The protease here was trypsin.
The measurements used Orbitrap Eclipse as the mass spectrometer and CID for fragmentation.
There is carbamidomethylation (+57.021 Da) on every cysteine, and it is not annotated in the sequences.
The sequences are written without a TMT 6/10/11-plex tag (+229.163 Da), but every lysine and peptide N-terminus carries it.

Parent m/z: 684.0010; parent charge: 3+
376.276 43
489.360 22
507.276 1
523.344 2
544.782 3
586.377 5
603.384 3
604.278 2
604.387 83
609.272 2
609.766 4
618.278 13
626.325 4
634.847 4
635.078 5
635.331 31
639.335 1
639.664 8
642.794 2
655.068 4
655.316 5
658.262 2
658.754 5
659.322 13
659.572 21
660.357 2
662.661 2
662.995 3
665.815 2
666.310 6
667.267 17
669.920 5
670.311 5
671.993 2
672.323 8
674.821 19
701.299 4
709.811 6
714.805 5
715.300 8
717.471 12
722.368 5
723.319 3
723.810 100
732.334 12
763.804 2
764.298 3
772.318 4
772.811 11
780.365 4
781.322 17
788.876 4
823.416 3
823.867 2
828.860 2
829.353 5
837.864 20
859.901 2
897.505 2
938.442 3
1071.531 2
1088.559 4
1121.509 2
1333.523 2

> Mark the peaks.
| m/z | ion |
|---|---|
| 376.28 | y1 |
| 489.36 | y2 |
| 507.28 | b2 |
| 586.38 | y3-H2O |
| 604.39 | y3 |
| 717.47 | y4 |
| 722.37 | b4 |
| 823.42 | b5 |
| 938.44 | b6 |
| 1121.51 | b8-H3PO4 |
| 1333.52 | b9 |

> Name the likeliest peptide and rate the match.
#1 YNTNTDS[Phospho]NNIDIK: 0.99

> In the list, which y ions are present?
y1, y2, y3 and y4.

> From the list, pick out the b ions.
b2, b4, b5, b6 and b9.